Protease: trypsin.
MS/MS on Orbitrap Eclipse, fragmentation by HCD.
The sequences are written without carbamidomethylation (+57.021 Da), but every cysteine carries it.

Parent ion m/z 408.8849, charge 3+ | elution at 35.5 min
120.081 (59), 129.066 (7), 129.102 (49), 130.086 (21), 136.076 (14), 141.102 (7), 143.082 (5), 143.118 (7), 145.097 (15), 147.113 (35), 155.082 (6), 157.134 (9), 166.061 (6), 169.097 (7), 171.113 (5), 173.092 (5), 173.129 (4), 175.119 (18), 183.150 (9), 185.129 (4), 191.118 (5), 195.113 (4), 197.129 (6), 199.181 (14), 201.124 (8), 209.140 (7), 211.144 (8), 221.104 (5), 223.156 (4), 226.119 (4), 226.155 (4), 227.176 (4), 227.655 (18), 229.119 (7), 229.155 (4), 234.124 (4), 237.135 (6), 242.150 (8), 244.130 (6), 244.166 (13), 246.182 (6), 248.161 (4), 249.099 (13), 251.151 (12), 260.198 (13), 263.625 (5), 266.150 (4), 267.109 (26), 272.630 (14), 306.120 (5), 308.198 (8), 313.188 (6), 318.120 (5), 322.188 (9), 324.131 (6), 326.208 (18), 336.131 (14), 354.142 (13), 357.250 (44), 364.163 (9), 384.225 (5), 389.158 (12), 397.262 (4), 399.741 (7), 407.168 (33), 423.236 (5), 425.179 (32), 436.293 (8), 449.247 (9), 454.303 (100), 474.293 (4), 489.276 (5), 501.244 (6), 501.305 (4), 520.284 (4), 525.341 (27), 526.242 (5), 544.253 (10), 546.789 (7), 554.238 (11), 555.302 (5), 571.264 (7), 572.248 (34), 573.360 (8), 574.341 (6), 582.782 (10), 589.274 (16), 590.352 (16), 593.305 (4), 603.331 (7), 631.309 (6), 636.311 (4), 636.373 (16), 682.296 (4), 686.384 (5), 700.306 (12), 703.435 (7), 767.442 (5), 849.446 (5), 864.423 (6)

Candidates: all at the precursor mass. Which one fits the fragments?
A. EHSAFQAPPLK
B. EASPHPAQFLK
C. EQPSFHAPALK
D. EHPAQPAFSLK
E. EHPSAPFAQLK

Answer: A, EHSAFQAPPLK. The matched b and y ions number 11 for A, 2 for B, 3 for C, 4 for D and 4 for E.

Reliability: high
Peak labels:
147.113 y1
260.198 y2
357.250 y3
454.303 y4
227.655 y4 2+
525.341 y5
267.109 b2
354.142 b3
425.179 b4
572.248 b5
700.306 b6
129.102 y1-H2O
130.086 y1-NH3
436.293 y4-H2O
636.373 y6-NH3
249.099 b2-H2O
336.131 b3-H2O
407.168 b4-H2O
554.238 b5-H2O
682.296 b6-H2O
544.253 a5
141.102 internal AP-CO
169.097 internal AP
183.150 internal PL-CO
195.113 internal PP
211.144 internal PL
266.150 internal APP
308.198 internal PPL
120.081 immonium F
Apparently also in the isolation window: TALHVAAAEGHVEVVK (4+), giving b2 173.092, y2 246.182, b4 423.236, y4 474.293, y5 573.360, y7 767.442